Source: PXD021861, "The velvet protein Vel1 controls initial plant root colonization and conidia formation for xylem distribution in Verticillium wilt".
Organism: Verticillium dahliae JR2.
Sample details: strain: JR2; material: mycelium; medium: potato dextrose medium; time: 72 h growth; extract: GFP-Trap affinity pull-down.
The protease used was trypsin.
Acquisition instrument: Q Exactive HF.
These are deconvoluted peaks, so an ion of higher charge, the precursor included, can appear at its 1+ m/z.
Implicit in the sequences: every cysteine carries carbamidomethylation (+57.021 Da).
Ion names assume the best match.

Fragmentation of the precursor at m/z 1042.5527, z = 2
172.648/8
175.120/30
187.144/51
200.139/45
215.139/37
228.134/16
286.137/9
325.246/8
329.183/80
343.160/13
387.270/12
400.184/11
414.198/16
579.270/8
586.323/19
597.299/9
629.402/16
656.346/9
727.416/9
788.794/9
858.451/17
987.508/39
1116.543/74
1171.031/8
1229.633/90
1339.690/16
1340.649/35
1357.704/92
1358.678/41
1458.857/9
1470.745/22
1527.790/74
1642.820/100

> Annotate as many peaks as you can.
175.120 is y(1) | 187.144 is a(2) | 200.139 is int. IN-CO | 215.139 is b(2) | 228.134 is int. IN | 286.137 is int. IDG | 329.183 is b(3) | 343.160 is int. NID | 387.270 is y(3) | 400.184 is int. NIDG | 414.198 is int. DGIQ | 597.299 is b(6)-NH3 | 629.402 is y(5) | 987.508 is y(8) | 1116.543 is y(9) | 1229.633 is y(10) | 1339.690 is y(11)-H2O | 1340.649 is b(12) | 1357.704 is y(11) | 1527.790 is y(13) | 1642.820 is y(14)

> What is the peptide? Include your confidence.
* TINIDGIQLEENDLEIVR: 90%

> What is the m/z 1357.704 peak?
m/z 1357.704 = y(11); the last 11 residues (QLEENDLEIVR), charge 1+.

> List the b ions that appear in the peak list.
b2, b3 and b12.

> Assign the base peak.
Peak m/z 1642.820 -> y(14): the last 14 residues (DGIQLEENDLEIVR), charge 1+.

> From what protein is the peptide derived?
isoleucine--tRNA ligase (BJF96_g9303, A0AA44W9Q7), residues 956 to 973.